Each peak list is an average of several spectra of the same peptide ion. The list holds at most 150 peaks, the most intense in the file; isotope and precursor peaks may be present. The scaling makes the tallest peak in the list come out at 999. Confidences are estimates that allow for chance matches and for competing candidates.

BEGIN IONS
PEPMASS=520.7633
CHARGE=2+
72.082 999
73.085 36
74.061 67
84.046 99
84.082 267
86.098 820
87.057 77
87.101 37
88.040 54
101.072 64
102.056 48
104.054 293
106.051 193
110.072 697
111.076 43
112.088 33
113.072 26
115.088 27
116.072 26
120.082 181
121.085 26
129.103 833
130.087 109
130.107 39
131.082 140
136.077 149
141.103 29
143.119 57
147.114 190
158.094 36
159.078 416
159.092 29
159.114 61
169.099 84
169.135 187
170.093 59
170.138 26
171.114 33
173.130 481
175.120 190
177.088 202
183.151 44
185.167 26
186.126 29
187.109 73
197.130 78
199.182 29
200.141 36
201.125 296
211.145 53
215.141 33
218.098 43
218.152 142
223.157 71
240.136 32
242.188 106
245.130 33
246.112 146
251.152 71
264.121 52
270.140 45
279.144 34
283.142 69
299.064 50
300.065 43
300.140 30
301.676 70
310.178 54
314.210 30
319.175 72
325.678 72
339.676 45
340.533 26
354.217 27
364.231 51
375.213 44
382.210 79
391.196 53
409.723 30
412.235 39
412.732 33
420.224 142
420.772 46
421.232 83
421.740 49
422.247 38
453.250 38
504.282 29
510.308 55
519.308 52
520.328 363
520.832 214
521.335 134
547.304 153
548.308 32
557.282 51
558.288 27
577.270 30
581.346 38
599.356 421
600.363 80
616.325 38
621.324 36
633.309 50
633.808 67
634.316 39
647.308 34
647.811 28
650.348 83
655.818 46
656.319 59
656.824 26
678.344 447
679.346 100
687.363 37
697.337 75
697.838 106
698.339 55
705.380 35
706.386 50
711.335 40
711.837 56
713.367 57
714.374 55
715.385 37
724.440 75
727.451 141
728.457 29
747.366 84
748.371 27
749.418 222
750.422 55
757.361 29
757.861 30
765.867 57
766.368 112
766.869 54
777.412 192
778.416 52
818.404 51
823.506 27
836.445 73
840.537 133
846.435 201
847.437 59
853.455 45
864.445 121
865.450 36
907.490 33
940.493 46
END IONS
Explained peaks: 106.051 -> y1+; 177.088 -> y2+; 264.121 -> y3+; 547.304 -> b5+; 678.344 -> b6+; 339.676 -> b6++; 777.412 -> b7+; 864.445 -> b8+; 88.040 -> y1-H2O+; 159.078 -> y2-H2O+; 246.112 -> y3-H2O+; 846.435 -> b8-H2O+; 519.308 -> a5+; 650.348 -> a6+; 749.418 -> a7+; 836.445 -> a8+; 72.082 -> Imm-V; 86.098 -> Imm-L/I; 104.054 -> Imm-M; 112.088 -> Imm-R-NH3; 136.077 -> Imm-Y; 73.085 -> Imm-V M+1; 87.101 -> Imm-L/I M+1; 548.308 -> b5+ M+1; 679.346 -> b6+ M+1; 750.422 -> a7+ M+1; 778.416 -> b7+ M+1; 847.437 -> b8-H2O+ M+1; 865.450 -> b8+ M+1
Interpretation: GRGYLMVSAS [high]
Mods: none | Calculated monoisotopic mass: 1039.5121 Da | Backbone bonds with an ion: 5 of 9 | Protein: Transcriptional regulatory protein CpxR (cpxR, P0AE88) | Organism: Escherichia coli

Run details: The sample originates from Escherichia coli. Fragmentation type: HCD.